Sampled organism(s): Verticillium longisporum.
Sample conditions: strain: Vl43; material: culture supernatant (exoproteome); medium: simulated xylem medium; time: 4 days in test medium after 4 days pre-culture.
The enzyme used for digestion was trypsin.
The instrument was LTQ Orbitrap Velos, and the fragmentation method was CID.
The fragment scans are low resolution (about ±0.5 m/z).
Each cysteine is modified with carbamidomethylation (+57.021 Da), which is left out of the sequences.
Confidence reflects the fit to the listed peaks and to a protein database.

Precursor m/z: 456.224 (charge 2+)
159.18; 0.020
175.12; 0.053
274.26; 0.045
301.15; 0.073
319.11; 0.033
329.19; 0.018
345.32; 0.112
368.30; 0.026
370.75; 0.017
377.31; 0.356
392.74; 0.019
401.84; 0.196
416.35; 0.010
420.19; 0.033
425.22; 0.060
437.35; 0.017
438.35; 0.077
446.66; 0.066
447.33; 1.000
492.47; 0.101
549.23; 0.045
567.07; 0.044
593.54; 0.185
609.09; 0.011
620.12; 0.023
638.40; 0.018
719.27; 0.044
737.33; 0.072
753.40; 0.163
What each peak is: 175.12 -> y1 +R | 274.26 -> y2 +V | 345.32 -> y3 +A | 492.47 -> y4 +F | 593.54 -> y5 +T | 753.40 -> y6 +C | 377.31 -> y6^2 | 159.18 -> b2 +GT | 319.11 -> b3 +C | 420.19 -> b4 +T | 638.40 -> b6 +FA | 737.33 -> b7 +V | 368.30 -> y6-H2O^2 | 301.15 -> b3-H2O | 549.23 -> b5-H2O | 719.27 -> b7-H2O | 447.33 -> p-H2O^2
Plausible peptides:
1) GTCTFAVR (secure, 99%)
Modifications: only the fixed ones
Formula: C38H62N12O12S
Intensity explained: 81%
Bonds covered: 6 of 7
Protein: Ecp2 effector protein-like domain-containing protein (HYQ45_004070, A0A8I2ZTS7)
Protein's organism: Verticillium longisporum
Measured neutral mass: 910.433 Da
Order taken from the database: G1-T2